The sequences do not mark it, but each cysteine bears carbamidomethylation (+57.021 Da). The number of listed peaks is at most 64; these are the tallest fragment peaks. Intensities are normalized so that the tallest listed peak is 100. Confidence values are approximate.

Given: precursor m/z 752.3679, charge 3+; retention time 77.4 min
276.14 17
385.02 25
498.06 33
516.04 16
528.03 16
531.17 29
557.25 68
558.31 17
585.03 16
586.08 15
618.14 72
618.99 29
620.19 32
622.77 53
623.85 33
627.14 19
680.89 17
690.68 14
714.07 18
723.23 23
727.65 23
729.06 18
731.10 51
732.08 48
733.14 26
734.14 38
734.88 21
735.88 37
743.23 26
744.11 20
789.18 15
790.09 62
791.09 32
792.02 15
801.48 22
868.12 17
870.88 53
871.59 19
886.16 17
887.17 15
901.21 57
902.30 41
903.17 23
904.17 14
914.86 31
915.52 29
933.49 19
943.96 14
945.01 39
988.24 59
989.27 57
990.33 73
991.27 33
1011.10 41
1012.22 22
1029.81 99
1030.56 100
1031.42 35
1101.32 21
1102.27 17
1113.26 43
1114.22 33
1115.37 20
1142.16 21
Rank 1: PVGNFYAFDMPLLYVHDEK [confident]
Share of listed intensity explained: 37%; Bonds covered: 10 of 18; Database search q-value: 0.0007; Measured neutral mass: 2254.082 Da
Peak labels:
276.14  y2
528.03  y4
557.25  y9²⁺
620.19  b11²⁺
622.77  y10²⁺
627.14  y5
731.10  b7-H2O
789.18  y13²⁺
790.09  y6
791.09  y6 isotope
870.88  y14²⁺
886.16  y7-NH3
990.33  b17²⁺
1011.10  b9
1012.22  b9 isotope
1029.81  y17²⁺
1113.26  y9
1114.22  y9 isotope
1142.16  b10

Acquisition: Cleavage enzyme: trypsin. Spectra were acquired by CID fragmentation. Fragments were measured at unit resolution, so match them within 0.5 m/z.